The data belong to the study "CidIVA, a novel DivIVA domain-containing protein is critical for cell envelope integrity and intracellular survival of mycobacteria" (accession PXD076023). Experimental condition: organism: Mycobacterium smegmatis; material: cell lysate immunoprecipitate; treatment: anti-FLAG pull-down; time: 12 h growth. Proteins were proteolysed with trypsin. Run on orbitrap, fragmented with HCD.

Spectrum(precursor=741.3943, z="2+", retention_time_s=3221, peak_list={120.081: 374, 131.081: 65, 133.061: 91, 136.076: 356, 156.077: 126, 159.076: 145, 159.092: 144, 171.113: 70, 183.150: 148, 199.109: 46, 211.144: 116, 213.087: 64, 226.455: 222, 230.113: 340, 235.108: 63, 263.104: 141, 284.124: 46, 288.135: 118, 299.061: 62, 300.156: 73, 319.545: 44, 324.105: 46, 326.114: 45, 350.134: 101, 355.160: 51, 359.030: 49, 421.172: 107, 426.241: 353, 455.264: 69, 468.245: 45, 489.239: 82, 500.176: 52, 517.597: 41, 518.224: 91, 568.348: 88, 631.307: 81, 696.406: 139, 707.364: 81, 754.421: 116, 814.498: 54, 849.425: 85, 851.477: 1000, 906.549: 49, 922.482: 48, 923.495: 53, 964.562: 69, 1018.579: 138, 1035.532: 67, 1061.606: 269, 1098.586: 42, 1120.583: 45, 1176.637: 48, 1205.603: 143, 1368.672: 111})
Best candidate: ASFDPLPPFLLQH
Assignment confidence: 99%
Formula: C72H104N16O18
Theoretical neutral mass: 1480.7715 Da
Share of listed intensity explained: 58%
Bond coverage: 7 of 12
Precursor neutral mass: 1480.774 Da
Ion assignments: 156.077 y1, 754.421 y6, 851.477 y7, 426.241 y7^2, 964.562 y8, 1061.606 y9, 1176.637 y10, 159.076 b2, 421.172 b4, 518.224 b5, 631.307 b6, 288.135 b3-H2O, 131.081 a2, 183.150 internal PL-CO, 211.144 internal PL, 213.087 internal DP, 235.108 internal SF, 263.104 internal FD, 350.134 internal SFD, 455.264 internal LPPF, 568.348 internal PPFLL, 696.406 internal PPFLLQ, 120.081 Imm-F